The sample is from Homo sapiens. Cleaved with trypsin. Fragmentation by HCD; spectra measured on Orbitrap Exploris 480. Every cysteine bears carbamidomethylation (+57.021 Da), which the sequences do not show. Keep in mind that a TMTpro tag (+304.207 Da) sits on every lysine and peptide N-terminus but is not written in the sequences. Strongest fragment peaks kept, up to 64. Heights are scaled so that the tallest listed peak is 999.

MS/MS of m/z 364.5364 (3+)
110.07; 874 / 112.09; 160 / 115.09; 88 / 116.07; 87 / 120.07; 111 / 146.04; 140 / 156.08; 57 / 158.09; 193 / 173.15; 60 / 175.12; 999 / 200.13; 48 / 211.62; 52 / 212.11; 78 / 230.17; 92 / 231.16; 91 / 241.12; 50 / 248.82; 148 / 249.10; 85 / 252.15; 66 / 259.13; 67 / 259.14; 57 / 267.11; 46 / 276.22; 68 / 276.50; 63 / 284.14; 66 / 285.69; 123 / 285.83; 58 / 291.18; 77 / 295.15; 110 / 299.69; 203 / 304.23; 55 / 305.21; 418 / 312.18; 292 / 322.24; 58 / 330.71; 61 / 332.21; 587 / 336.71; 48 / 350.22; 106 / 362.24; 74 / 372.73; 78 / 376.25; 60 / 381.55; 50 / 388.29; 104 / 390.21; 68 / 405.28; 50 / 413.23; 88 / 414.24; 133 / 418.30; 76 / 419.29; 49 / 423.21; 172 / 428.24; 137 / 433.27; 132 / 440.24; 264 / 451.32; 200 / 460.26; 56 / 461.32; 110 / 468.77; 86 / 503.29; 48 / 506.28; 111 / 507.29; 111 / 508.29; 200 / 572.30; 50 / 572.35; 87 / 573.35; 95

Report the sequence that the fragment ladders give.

Given a precursor m/z of 364.5364 and a charge of 3+, the neutral mass equals 1090.587 Da.

Series: y; read from: C-terminus; start: water plus a proton (19.018):
y1 175.12: +156.10 = R
y2 312.18: +137.06 = H
y3 413.23: +101.05 = T
From the last y ion to the whole peptide (MH+): 678.36 = a gap that this step does not resolve

b series, read from the N-terminus, beginning at a proton (1.007):
b1 362.24: +361.23 = G with the terminal +304.21
b2 433.27: +71.03 = A

The complement of y 413.23 lies 246.10 from b 433.27: a gap consistent with M(+15.99) + V

These steps get as far as GA[246.10]THR, leaving the gaps open.

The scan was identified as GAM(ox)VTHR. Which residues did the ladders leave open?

M(ox)V accounts for the 246.10 gap (calc. 246.104).
Calculated mass 1090.588 Da; observed 1090.587 Da.

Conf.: near certain
Fragment assignments:
* 110.07 = imm. H
* 112.09 = imm. R-NH3
* 158.09 = y1-NH3
* 175.12 = y1
* 295.15 = y2-NH3
* 305.21 = cleaved tag
* 312.18 = y2
* 362.24 = b1
* 405.28 = a2
* 413.23 = y3
* 433.27 = b2